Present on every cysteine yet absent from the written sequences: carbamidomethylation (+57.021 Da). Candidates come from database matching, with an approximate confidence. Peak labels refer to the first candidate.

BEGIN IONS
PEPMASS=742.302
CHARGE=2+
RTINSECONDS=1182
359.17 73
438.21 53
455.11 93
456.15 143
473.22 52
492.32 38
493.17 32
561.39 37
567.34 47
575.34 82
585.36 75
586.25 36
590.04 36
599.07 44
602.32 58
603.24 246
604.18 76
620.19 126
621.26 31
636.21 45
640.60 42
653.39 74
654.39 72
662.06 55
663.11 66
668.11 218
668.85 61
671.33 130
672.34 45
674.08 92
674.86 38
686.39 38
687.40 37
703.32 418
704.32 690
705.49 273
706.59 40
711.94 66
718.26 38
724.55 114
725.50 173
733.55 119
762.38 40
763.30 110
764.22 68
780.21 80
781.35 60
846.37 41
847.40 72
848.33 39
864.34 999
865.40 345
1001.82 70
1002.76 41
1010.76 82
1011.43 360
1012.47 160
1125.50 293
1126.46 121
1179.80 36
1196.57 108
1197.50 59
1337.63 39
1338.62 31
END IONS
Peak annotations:
- 359.17: b4
- 455.11: b5-H2O
- 456.15: b5-NH3
- 473.22: b5
- 602.32: b6-H2O
- 603.24: b6-NH3
- 604.18: b6-NH3 M+1
- 620.19: b6
- 621.26: b6 M+1
- 704.32: y6
- 705.49: y6 M+1
- 733.55: precursor-H2O^2
- 762.38: b7-H2O
- 763.30: b7-NH3
- 764.22: b7-NH3 M+1
- 780.21: b7
- 846.37: y7-H2O
- 847.40: y7-NH3
- 848.33: y7-NH3 M+1
- 864.34: y7
- 865.40: y7 M+1
- 1011.43: y8
- 1012.47: y8 M+1
- 1125.50: y9
- 1126.46: y9 M+1
- 1196.57: y10
- 1197.50: y10 M+1
- 1337.63: b12
- 1338.62: b12 M+1
First choice: TGEANFCPNCGQ(+0.98)K
How sure: likely, 65%
Other candidates: TGEANFCPN(+0.98)CGQK - unlikely, 30%
The fragments leave the site open.
Protein: Uncharacterized protein YdjI (ydjI, O34789)
Taxon: Bacillus subtilis

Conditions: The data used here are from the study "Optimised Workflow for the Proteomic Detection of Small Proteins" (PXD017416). The specimen is from Bacillus subtilis subsp. subtilis str. 168. Sample conditions: strain: 168 trp+; material: cells (intracellular proteins); extract: Lys-C digest; method: LTQ Orbitrap Elite, CID. Peptides were fragmented with CID. Low-resolution MS/MS; allow 0.5 m/z on fragment masses.